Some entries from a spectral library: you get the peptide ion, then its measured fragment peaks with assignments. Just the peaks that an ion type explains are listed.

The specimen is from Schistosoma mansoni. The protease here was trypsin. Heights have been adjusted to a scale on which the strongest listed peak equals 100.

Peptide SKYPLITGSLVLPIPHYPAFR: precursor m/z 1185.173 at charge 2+
1097.59 : 100 "y9"
1667.92 : 87 "y15"
887.45 : 72 "y7"
1210.68 : 41 "y10"
1566.89 : 30 "y14"
211.14 : 28 "internal PL"
490.28 : 26 "y4"
1991.16 : 24 "y18"
1309.74 : 21 "y11"
175.12 : 19 "y1"
183.15 : 19 "internal PL-28"
1780.99 : 18 "y16"
201.12 : 14 "internal SL"
379.20 : 13 "b3"
324.23 : 13 "internal PLI"
235.12 : 12 "internal PH"
361.19 : 11 "b3-18"
374.21 : 10 "internal YPL"
653.34 : 10 "y5"
261.12 : 9 "internal YP"
1422.82 : 8 "y12"
870.43 : 6 "y7-17"
233.13 : 6 "internal YP-28"
215.14 : 6 "internal IT"
425.28 : 5 "internal PLIT"
197.13 : 5 "internal IT-18"
398.18 : 4 "internal PHY"
Probability correct: 99%

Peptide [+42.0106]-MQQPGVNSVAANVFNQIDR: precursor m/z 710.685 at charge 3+
792.40 : 100 "y6"
1147.58 : 90 "y10"
1005.51 : 42 "y8"
1076.55 : 39 "y9"
175.12 : 35 "y1"
174.06 : 35 "b1"
257.12 : 31 "internal QQ"
645.33 : 27 "y5"
891.47 : 24 "y7"
302.12 : 23 "b2"
155.08 : 18 "internal PG"
1447.72 : 16 "y13"
368.19 : 16 "internal PGVN"
1246.65 : 15 "y11"
254.15 : 13 "internal PGV"
531.29 : 9 "y4"
455.23 : 8 "internal PGVNS"
430.18 : 7 "b3"
1130.55 : 6 "y10-17"
323.17 : 5 "y5^2+"
628.30 : 5 "y5-17"
1059.52 : 4 "y9-17"
290.15 : 4 "y2"
186.09 : 4 "internal AN"
243.11 : 3 "internal NQ"
158.09 : 3 "y1-17"
171.11 : 3 "internal VA"
274.12 : 3 "a2"
Probability correct: 99%

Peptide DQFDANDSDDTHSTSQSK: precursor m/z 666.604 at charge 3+
244.09 : 100 "b2"
227.07 : 52 "b2-17"
637.31 : 46 "y6"
234.15 : 39 "y2"
875.42 : 34 "y8"
263.10 : 32 "internal FD"
147.11 : 29 "y1"
1192.51 : 25 "y11"
550.28 : 25 "y5"
226.08 : 22 "b2-18"
1307.53 : 17 "y12"
216.10 : 15 "a2"
1105.48 : 14 "y10"
230.08 : 14 "internal ND"
449.24 : 12 "y4"
159.08 : 11 "internal DA-28"
990.45 : 11 "y9"
187.07 : 11 "internal DA"
774.38 : 10 "y7"
235.11 : 10 "internal FD-28"
619.30 : 9 "y6-18"
186.09 : 8 "internal AN"
301.12 : 6 "internal DAN"
202.08 : 5 "internal ND-28"
Probability correct: 99%

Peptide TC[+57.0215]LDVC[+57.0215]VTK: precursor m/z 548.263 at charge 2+
86.10 : 100 "immonium L/I"
721.36 : 84 "y6"
834.44 : 78 "y7"
84.08 : 52 "immonium K-17"
129.10 : 50 "y1-18"
262.09 : 48 "b2"
606.33 : 47 "y5"
507.26 : 38 "y4"
147.11 : 34 "y1"
248.16 : 31 "y2"
130.09 : 22 "y1-17"
347.23 : 18 "y3"
375.13 : 16 "internal DVC[+57.0215]"
133.04 : 14 "immonium C(cam)"
234.09 : 14 "a2"
488.22 : 11 "internal C[+57.0215]LDV"
359.17 : 11 "internal VC[+57.0215]V"
328.19 : 10 "internal LDV"
474.20 : 9 "internal DVC[+57.0215]V"
Probability correct: 99%